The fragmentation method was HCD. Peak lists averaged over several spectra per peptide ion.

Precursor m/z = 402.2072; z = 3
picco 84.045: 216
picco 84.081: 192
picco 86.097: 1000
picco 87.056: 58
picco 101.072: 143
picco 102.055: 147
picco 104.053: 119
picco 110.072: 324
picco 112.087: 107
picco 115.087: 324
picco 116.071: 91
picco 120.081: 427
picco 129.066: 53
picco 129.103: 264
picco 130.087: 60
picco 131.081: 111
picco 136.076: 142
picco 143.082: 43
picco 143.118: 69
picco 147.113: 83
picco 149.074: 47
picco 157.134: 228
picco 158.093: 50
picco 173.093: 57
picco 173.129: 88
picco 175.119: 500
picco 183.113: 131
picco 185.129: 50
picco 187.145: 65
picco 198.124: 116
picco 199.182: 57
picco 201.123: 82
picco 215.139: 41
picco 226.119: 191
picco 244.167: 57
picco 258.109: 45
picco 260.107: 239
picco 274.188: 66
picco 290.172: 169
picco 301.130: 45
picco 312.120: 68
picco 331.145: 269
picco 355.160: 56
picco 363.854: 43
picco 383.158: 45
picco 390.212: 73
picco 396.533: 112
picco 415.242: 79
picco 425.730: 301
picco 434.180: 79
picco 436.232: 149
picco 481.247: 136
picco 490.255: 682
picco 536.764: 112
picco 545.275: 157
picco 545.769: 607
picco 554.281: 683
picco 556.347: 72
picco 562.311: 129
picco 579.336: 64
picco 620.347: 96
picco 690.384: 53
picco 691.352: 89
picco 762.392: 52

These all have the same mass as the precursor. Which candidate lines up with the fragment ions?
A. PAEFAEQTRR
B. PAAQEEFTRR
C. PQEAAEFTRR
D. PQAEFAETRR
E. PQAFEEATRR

The answer is C.

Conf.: 0.99
Peak identities: imm E-H2O (84.045) | imm Q (101.072) | imm E (102.055) | imm R-NH3 (112.087) | int AA-CO (115.087) | imm F (120.081) | int AA (143.082) | y1-NH3 (158.093) | y1 (175.119) | a2 (198.124) | b2 (226.119) | int QE (258.109) | y4^2+ (290.172) | b3 (355.160) | y6^2+ (390.212) | precursor-NH3^3+ (396.533) | y3-NH3 (415.242) | y7^2+ (425.730) | y8-H2O^2+ (481.247) | y8^2+ (490.255) | y9-H2O^2+ (545.275) | y9-NH3^2+ (545.769) | y9^2+ (554.281) | y4-NH3 (562.311) | y4 (579.336) | y5-NH3 (691.352) | y6-NH3 (762.392)